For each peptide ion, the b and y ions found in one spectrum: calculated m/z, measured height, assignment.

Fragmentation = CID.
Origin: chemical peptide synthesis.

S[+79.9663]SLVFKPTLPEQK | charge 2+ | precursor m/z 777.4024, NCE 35
  275.171, 13 = y2
  368.122, 25 = b3
  467.190, 13 = b4
  470.777, 5 = y8²⁺
  501.267, 84 = y4
  544.311, 7 = y9²⁺
  593.845, 36 = y10²⁺
  614.259, 14 = b5
  650.387, 11 = y11²⁺
  693.903, 56 = y12²⁺
  704.350, 6 = b12²⁺
  715.398, 4 = y6
  742.354, 2 = b6
  812.451, 100 = y7
  940.546, 35 = y8
  1053.538, 31 = b9
  1087.615, 50 = y9
  1150.591, 1 = b10
  1186.683, 18 = y10
  1279.633, 12 = b11
  1407.692, 5 = b12

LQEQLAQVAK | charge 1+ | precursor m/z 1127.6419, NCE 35
  371.193, 9 = b3
  445.277, 23 = y4
  499.251, 18 = b4
  516.314, 40 = y5
  612.335, 22 = b5
  629.398, 26 = y6
  683.372, 45 = b6
  757.457, 31 = y7
  811.431, 42 = b7
  886.499, 40 = y8
  910.499, 100 = b8
  981.536, 46 = b9
  1014.558, 6 = y9

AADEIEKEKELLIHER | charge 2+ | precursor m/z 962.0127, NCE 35
  304.162, 5 = y2
  387.151, 13 = b4
  441.220, 45 = y3
  443.711, 1 = b8²⁺
  500.235, 18 = b5
  507.759, 3 = b9²⁺
  519.309, 5 = y8²⁺
  554.305, 40 = y4
  572.280, 6 = b10²⁺
  628.822, 13 = b11²⁺
  629.278, 19 = b6
  647.878, 15 = y10²⁺
  667.389, 44 = y5
  685.364, 5 = b12²⁺
  712.399, 8 = y11²⁺
  741.906, 9 = b13²⁺
  757.373, 33 = b7
  768.941, 46 = y12²⁺
  780.473, 64 = y6
  810.436, 5 = b14²⁺
  833.462, 59 = y13²⁺
  874.957, 12 = b15²⁺
  886.415, 91 = b8
  890.976, 40 = y14²⁺
  909.515, 71 = y7
  926.494, 29 = y15²⁺
  1014.510, 15 = b9
  1037.610, 94 = y8
  1143.553, 19 = b10
  1166.653, 100 = y9
  1256.637, 24 = b11
  1294.748, 58 = y10
  1369.721, 28 = b12
  1423.790, 46 = y11
  1482.805, 49 = b13
  1536.874, 6 = y12
  1619.864, 9 = b14
  1665.917, 12 = y13
  1748.906, 18 = b15

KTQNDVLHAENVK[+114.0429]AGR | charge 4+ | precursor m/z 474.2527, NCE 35
  175.119, 6 = y1
  215.466, 2 = y5³⁺
  230.150, 3 = b2
  232.140, 17 = y2
  253.480, 1 = y6³⁺
  273.161, 20 = y4²⁺
  294.143, 3 = b5²⁺
  303.178, 100 = y3
  320.174, 2 = y8³⁺
  322.696, 18 = y5²⁺
  343.677, 4 = b6²⁺
  358.208, 2 = b3
  365.860, 7 = y9³⁺
  379.717, 1 = y6²⁺
  400.219, 2 = b7²⁺
  403.555, 5 = y10³⁺
  417.542, 7 = b11³⁺
  436.577, 13 = y11³⁺
  444.238, 2 = y7²⁺
  450.565, 3 = b12³⁺
  479.757, 2 = y8²⁺
  504.267, 4 = b9²⁺
  512.934, 4 = y13³⁺
  531.278, 25 = b13³⁺
  545.315, 33 = y4
  548.286, 20 = y9²⁺
  554.957, 5 = b14³⁺
  555.620, 9 = y14³⁺
  568.788, 12 = b10²⁺
  573.964, 3 = b15³⁺
  587.278, 16 = b5
  589.303, 39 = y15³⁺
  604.828, 11 = y10²⁺
  625.810, 36 = b11²⁺
  644.384, 2 = y5
  654.363, 10 = y11²⁺
  675.344, 88 = b12²⁺
  686.347, 6 = b6
  711.876, 1 = y12²⁺
  768.898, 8 = y13²⁺
  799.431, 4 = b7

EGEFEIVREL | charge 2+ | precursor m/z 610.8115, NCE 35
  261.145, 3 = y2
  316.114, 5 = b3
  417.246, 100 = y3
  453.258, 5 = y7²⁺
  463.182, 5 = b4
  480.743, 31 = b8²⁺
  516.314, 80 = y4
  517.779, 19 = y8²⁺
  545.264, 62 = b9²⁺
  546.290, 5 = y9²⁺
  592.225, 23 = b5
  629.398, 53 = y5
  705.309, 19 = b6
  758.441, 30 = y6
  804.377, 24 = b7
  905.509, 22 = y7
  960.479, 20 = b8
  1089.521, 8 = b9

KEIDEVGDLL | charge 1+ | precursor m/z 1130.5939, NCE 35
  486.256, 10 = b4
  516.303, 3 = y5
  615.298, 6 = b5
  645.345, 1 = y6
  714.367, 31 = b6
  760.372, 2 = y7
  771.388, 12 = b7
  873.456, 1 = y8
  886.415, 76 = b8
  999.499, 100 = b9
  1002.499, 2 = y9

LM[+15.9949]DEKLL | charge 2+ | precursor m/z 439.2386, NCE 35
  132.102, 10 = y1
  245.186, 14 = y2
  261.127, 24 = b2
  317.149, 2 = b5²⁺
  373.281, 28 = y3
  376.154, 11 = b3
  382.697, 21 = y6²⁺
  502.324, 13 = y4
  505.196, 11 = b4
  617.350, 100 = y5
  633.291, 23 = b5
  746.375, 59 = b6
  764.386, 22 = y6